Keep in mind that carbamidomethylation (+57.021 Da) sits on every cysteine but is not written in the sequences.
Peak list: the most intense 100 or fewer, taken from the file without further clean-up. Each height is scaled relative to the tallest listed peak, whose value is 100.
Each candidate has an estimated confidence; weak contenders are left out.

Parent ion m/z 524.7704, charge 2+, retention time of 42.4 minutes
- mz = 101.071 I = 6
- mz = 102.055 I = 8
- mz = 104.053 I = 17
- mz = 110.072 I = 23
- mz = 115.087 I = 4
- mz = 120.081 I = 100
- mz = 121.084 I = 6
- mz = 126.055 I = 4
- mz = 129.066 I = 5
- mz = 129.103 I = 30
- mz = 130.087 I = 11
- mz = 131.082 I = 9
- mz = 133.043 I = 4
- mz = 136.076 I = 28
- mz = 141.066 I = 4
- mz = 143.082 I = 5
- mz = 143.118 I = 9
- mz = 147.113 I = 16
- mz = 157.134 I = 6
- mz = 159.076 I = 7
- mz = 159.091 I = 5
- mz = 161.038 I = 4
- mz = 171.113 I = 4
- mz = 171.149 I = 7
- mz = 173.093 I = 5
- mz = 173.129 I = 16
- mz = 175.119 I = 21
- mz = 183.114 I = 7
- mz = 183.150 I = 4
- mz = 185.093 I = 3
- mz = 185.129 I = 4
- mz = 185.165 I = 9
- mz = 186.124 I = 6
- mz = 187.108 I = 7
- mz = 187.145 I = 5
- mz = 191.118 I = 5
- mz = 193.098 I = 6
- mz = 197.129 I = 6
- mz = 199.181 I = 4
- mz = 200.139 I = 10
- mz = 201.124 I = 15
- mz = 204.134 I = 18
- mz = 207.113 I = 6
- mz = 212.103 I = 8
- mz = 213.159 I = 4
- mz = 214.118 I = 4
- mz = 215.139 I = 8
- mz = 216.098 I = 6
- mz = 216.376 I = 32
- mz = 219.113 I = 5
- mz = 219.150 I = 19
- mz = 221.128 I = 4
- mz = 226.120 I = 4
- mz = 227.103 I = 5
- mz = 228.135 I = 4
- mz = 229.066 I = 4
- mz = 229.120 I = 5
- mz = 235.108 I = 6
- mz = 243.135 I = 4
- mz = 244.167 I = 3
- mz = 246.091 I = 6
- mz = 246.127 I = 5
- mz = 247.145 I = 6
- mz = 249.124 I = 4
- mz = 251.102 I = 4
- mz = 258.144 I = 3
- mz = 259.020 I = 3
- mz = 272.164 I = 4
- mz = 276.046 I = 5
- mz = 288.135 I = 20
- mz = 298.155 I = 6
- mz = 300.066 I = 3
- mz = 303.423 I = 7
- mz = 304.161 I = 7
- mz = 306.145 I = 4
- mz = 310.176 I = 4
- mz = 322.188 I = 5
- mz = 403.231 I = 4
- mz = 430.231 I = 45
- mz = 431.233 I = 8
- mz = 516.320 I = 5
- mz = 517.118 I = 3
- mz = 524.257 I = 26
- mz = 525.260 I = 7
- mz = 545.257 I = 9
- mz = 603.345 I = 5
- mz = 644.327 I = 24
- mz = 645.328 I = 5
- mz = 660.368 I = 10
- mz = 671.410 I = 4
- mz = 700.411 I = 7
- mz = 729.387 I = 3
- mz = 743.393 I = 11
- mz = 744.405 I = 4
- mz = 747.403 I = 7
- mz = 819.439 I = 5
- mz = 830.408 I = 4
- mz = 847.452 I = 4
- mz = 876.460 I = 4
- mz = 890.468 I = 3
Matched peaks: y1 147.113, y2 204.134, y4 430.231, y5 545.257, y6 644.327, y7 743.393, y8 890.468, b2 159.076, b3 306.145, y1-H2O 129.103, y1-NH3 130.087, y2-H2O 186.124, y2-NH3 187.108, b2-H2O 141.066, b3-H2O 288.135, a2 131.082, imm E 102.055, imm F 120.081, imm F 13C 121.084, y4 13C 431.233, y6 13C 645.328
Putative IDs:
  GTFVVN[+0.9840]PEGK 0.99
Modifications: deamidation on N6 | Molecular formula: C47H73N11O16 | Mass error: +2.4 ppm | Backbone bonds with an ion: 7 of 9 | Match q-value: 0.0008 | Measured neutral mass: 1047.526 Da

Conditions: Digestion: trypsin. Fragmented using HCD.